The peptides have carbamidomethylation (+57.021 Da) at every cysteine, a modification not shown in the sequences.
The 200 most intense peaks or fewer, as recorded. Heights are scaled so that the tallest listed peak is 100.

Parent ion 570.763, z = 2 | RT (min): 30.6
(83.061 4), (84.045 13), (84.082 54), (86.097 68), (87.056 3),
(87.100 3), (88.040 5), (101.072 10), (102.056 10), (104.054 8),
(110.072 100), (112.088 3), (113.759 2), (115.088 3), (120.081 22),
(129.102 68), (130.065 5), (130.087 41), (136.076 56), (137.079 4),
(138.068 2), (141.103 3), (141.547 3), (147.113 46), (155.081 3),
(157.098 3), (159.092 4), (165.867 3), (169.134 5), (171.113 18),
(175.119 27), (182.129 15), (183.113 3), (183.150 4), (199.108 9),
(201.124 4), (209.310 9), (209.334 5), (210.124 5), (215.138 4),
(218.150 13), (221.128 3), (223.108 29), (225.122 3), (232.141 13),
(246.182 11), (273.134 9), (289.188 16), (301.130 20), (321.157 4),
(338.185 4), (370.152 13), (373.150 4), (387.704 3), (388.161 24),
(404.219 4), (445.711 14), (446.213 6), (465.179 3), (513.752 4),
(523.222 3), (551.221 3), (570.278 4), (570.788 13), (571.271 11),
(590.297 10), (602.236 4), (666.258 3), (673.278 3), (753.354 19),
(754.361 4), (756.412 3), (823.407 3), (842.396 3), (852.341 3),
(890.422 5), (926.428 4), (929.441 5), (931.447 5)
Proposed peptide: SYHYWDAAK
Reliability: very high
Mods: none
Molecular formula: C54H69N13O15
Intensity explained: 61%
Bonds covered: 7 of 8
Protein match: Aspartate aminotransferase (GOT1, A0ABI7YEG4)
Protein's organism: Felis catus
Residues whose order the peaks leave open: S1-Y2
Annotated peaks: 84.082 [imm K-NH3], 88.040 [imm D], 110.072 [imm H], 129.102 [y1-H2O], 130.087 [y1-NH3], 136.076 [imm Y], 137.079 [imm Y iso1], 147.113 [y1], 159.092 [imm W], 201.124 [y2-NH3], 218.150 [y2], 223.108 [a2], 273.134 [internal YH-CO], 289.188 [y3], 301.130 [internal YH], 370.152 [b3-H2O], 373.150 [internal WDA], 388.161 [b3], 404.219 [y4], 445.711 [y7^2], 446.213 [y7^2 iso1], 465.179 [internal YWD], 551.221 [b4], 590.297 [y5], 602.236 [internal HYWD], 753.354 [y6], 754.361 [y6 iso1], 852.341 [b6], 890.422 [y7]

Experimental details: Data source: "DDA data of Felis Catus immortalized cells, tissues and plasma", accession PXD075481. Organism of origin: Felis catus. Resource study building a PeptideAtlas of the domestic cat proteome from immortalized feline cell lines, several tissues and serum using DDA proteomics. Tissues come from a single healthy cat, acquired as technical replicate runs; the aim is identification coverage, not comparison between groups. Enzyme: trypsin. Instrument = Q Exactive HF; fragmentation = HCD.